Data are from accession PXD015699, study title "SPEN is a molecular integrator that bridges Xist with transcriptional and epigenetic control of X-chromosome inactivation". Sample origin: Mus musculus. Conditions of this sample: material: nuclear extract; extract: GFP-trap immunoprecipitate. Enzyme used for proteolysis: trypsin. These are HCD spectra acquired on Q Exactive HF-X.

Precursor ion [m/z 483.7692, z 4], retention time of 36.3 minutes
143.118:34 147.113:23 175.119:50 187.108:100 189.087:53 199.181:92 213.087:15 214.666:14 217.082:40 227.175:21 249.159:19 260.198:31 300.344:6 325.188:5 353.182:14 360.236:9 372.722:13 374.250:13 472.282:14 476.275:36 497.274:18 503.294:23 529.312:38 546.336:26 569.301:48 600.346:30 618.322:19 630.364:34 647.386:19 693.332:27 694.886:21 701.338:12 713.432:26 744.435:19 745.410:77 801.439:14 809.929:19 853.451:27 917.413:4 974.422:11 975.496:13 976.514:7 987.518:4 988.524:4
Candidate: LLSETEKRPFIDEAKR
Confidence in the match: very strong
Formula: C85H142N24O27 | Theoretical neutral mass: 1931.0476 Da | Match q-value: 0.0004 | Source protein: Transcription factor SOX-2 (Sox2, P48432) | Location: 83-98 | Neutral mass: 1931.048 Da
Fragment assignments: 175.119 (y1); 189.087 (internal SE-CO); 199.181 (a2); 217.082 (internal SE); 227.175 (b2); 374.250 (y3); 497.274 (y12^3+); 503.294 (y4); 569.301 (y14^3+); 618.322 (y5); 630.364 (y10^2+); 694.886 (y11^2+); 745.410 (y12^2+); 801.439 (b7); 809.929 (y13^2+); 853.451 (y14^2+)
Looks chimeric with: DVGRPNFEESGPTSVGRK (4+), giving 147.113 (y1); 360.236 (y3); 546.336 (y5); 647.386 (y6); 744.435 (y7)